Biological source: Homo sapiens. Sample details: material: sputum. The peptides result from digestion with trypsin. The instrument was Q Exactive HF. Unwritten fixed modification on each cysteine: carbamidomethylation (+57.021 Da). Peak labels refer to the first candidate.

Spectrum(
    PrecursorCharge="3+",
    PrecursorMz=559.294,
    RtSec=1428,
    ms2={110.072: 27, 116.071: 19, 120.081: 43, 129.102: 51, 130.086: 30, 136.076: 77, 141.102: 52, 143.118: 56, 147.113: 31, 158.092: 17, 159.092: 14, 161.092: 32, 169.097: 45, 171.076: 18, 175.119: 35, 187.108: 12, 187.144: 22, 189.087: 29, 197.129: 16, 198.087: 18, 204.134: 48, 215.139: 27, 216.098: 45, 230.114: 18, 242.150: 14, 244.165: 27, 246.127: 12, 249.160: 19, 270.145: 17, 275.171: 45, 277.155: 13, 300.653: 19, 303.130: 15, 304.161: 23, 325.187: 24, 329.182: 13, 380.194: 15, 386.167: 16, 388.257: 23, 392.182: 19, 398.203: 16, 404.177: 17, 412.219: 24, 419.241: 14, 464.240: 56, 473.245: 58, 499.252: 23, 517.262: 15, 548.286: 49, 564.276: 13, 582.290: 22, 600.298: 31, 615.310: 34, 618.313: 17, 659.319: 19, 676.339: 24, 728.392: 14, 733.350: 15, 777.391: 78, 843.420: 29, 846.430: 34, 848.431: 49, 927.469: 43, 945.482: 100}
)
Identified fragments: y1 at 147.113, y2 at 204.134, y3 at 275.171, y4 at 388.257, y5 at 548.286, y6 at 676.339, y7 at 777.391, y8 at 848.431, y9 at 945.482, y9 2+ at 473.245, b2 at 189.087, b4 at 404.177, b5 at 517.262, b6 at 618.313, y1-H2O at 129.102, y1-NH3 at 130.086, y2-NH3 at 187.108, y6-NH3 at 659.319, y7-H2O 2+ at 380.194, y9-H2O at 927.469, y9-H2O 2+ at 464.240, b2-H2O at 171.076, b4-H2O at 386.167, b5-H2O at 499.252, b6-H2O at 600.298, a2 at 161.092, int PA-CO at 141.102, int PA at 169.097, int LT-CO at 187.144, int LT-H2O at 197.129, int SQ-H2O at 198.087, int LT at 215.139, int SQ at 216.098, int TQ at 230.114, int QL at 242.150, int PAT at 270.145, int SSQ at 303.130, int SQL at 329.182, int PATQ at 398.203
Proposed peptide: TSSQLTLPATQCLAGK
Est. probability: 99%
PTMs: only the fixed ones
Calculated monoisotopic mass: 1674.8611 Da
Bonds covered: 13 of 15
From protein: Immunoglobulin heavy constant alpha 1 (IGHA1, P01876)
Protein positions: 66-81
Taxon: Homo sapiens
Neutral mass: 1674.860 Da